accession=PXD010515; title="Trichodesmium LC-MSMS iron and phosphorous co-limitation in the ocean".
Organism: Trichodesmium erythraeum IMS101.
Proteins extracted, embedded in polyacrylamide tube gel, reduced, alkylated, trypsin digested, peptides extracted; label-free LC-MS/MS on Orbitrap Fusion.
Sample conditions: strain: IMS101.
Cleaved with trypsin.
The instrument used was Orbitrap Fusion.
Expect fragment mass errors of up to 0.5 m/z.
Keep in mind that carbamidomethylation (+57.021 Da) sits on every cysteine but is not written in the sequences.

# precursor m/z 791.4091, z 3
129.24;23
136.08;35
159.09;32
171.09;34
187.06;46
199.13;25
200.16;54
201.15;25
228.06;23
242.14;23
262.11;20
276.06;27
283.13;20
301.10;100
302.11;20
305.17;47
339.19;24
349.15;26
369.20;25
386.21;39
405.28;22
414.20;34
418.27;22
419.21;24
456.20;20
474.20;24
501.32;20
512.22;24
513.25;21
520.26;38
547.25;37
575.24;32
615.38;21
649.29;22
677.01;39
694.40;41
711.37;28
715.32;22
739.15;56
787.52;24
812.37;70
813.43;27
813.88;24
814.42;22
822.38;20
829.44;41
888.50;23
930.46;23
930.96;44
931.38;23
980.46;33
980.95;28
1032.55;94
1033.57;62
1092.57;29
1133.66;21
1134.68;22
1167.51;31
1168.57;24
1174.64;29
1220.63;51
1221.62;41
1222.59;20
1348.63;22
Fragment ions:
b3: 301.10
y9: 1032.55
y9 13C: 1033.57
y11: 1220.63
y3: 305.17
b2: 187.06
y16++: 930.96
y11 13C: 1221.62
y6: 694.40
a4: 386.21
y5: 547.25
immonium Y: 136.08
b4: 414.20
y17++: 980.46
a2: 159.09
y14++: 813.88
y4: 418.27
y12: 1348.63
y10: 1133.66
b3-H2O: 283.13
y7: 822.38
Peptide candidates:
  GENIVSFNYQSTPIKFEITGK, 99%
Mods: none
Formula: C108H166N26O34
Mass error: -0.2 ppm
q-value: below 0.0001
Source protein: Methyltransferase FkbM family (Tery_1251, Q116H8)
Organism: Trichodesmium erythraeum
Observed mass: 2371.205 Da